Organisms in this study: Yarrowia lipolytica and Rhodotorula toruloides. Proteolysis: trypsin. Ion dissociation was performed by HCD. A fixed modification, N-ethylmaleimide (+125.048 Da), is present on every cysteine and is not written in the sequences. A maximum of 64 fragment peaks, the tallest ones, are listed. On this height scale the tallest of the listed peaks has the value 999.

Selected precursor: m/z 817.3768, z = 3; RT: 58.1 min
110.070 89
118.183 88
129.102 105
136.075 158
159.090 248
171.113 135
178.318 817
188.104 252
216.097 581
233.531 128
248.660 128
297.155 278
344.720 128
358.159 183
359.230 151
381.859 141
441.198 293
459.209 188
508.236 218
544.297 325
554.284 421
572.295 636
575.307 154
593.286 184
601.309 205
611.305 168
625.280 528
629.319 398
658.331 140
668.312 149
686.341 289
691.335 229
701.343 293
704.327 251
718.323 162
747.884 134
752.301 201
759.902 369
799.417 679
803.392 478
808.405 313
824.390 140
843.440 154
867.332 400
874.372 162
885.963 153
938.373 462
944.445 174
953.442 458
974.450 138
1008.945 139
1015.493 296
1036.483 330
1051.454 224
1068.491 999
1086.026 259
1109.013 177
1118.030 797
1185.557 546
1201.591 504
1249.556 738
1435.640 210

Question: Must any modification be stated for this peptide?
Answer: The answer is yes: oxidation on M19.

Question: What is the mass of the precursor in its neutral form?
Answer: By the relation M = (m/z − 1.00728) × 3, M is 2449.109 Da.

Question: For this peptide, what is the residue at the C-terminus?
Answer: R = arginine.

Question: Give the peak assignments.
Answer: {"1068.491": "y_17++", "1118.030": "y_18++", "1249.556": "y_10", "216.097": "b_2", "1185.557": "y_10-CH4SO", "625.280": "y_10++", "1201.591": "b_10", "938.373": "y_7", "953.442": "y_15++", "867.332": "y_6", "1036.483": "y_17-CH4SO++", "1015.493": "b_9", "297.155": "b_3-H2O", "1086.026": "y_18-CH4SO++", "188.104": "a_2", "159.090": "imm W", "691.335": "b_12-H2O++", "1051.454": "y_8", "508.236": "y_3", "1435.640": "y_11", "752.301": "y_5", "593.286": "y_10-CH4SO++", "1109.013": "y_18-H2O++", "944.445": "y_15-H2O++", "874.372": "y_7-CH4SO", "718.323": "y_11++", "1008.945": "y_16-H2O++", "747.884": "b_13-H2O++", "110.070": "imm H"}

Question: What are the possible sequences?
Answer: NTVTEPHHVWPTLADEDWM(ox)R
ID confidence: 99%

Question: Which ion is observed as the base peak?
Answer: m/z 1068.491 is identified as y_17++, representing the last 17 residues (TEPHHVWPTLADEDWMR), charge 2+.

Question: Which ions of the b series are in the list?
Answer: b2, b9 and b10.

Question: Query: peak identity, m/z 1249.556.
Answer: The identity of the m/z 1249.556 peak is y_10: the last 10 residues (PTLADEDWMR), charge 1+.